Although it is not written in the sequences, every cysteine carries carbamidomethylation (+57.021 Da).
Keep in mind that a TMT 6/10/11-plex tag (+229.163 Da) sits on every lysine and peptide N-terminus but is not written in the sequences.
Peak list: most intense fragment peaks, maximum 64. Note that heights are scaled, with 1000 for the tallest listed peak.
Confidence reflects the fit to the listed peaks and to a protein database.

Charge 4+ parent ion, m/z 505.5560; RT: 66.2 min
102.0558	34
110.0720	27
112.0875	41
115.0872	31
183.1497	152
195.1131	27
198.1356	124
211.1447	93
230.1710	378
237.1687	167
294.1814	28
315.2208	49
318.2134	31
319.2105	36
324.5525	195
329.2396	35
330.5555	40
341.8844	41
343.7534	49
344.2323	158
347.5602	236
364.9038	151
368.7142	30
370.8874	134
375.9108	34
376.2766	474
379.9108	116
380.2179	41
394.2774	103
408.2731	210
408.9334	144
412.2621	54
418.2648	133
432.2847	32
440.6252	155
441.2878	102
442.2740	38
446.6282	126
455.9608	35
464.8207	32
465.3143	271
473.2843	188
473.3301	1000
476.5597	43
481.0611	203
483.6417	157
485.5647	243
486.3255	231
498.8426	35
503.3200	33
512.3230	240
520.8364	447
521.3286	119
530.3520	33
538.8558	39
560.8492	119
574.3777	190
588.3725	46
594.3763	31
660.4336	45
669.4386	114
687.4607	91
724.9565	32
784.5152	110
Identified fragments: 376.2766 (y1 +K); 473.3301 (y2 +P); 237.1687 (y2^2); 574.3777 (y3 +T); 687.4607 (y4 +L); 344.2323 (y4^2); 784.5152 (y5 +P); 441.2878 (y6^2 +P); 329.2396 (b1 +V); 343.7534 (b2^2 +K); 408.2731 (b3^2 +E); 486.3255 (b4^2 +R); 324.5525 (b4^3); 380.2179 (b5^3 +S(ph)); 432.2847 (y6-H2O^2); 520.8364 (b5-H3PO4^2); 724.9565 (b9-H3PO4^2); 481.0611 (precursor-H3PO4^4); 183.1497 (int(PL-CO)); 195.1131 (int(PP)); 211.1447 (int(PL)); 102.0558 (Imm-E); 112.0875 (Imm-R-NH3); 230.1710 (tag ion)
Hits:
  VKERS(ph)PPLTPK, 0.99
PTMs: phosphorylation on S5
Theoretical neutral mass: 2018.1898 Da
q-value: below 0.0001

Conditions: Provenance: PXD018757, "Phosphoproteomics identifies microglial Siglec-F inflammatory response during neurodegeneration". The sample material stems from Mus musculus. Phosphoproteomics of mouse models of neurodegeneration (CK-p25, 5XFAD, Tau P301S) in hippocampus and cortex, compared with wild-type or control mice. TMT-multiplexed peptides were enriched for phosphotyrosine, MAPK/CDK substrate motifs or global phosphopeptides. Conditions of this sample: method: TMT labelled, phosphopeptide enrichment, LC-MS/MS. The digesting enzyme was trypsin. Which fragmentation method? HCD.